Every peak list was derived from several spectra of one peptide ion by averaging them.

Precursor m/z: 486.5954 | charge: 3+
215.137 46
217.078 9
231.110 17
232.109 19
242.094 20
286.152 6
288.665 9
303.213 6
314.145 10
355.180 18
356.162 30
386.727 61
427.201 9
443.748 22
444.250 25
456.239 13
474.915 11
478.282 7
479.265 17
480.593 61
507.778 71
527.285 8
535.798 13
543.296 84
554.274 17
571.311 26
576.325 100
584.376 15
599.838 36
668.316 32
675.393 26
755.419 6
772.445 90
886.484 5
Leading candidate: QMIAGANPVC[+57.0215]IKR (confidence 99%)
Chemical formula: C61H108N20O17S2; Explained intensity: 79%; Bond coverage: 9 of 12; Residues whose order the peaks leave open: Q1-M2, C10-I11, K12-R13
Assigned peaks:
215.137 46 unknown
217.078 9 unknown
231.110 17 unknown
232.109 19 a2
242.094 20 b2-H2O
286.152 6 unknown
288.665 9 y4++
303.213 6 y2
314.145 10 int(AGAN)
355.180 18 b3-H2O
356.162 30 b3-NH3
386.727 61 y6++
427.201 9 b4-NH3
443.748 22 y7++
444.250 25 unknown
456.239 13 unknown
474.915 11 unknown
478.282 7 unknown
479.265 17 y8++
480.593 61 parent-H2O+++
507.778 71 y9++
527.285 8 unknown
535.798 13 unknown
543.296 84 y10++
554.274 17 b6-H2O
571.311 26 unknown
576.325 100 y4
584.376 15 unknown
599.838 36 y11++
668.316 32 b7-H2O
675.393 26 y5
755.419 6 y6-NH3
772.445 90 y6
886.484 5 y7

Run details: The sample comes from Zea mays. Frag. method: CID.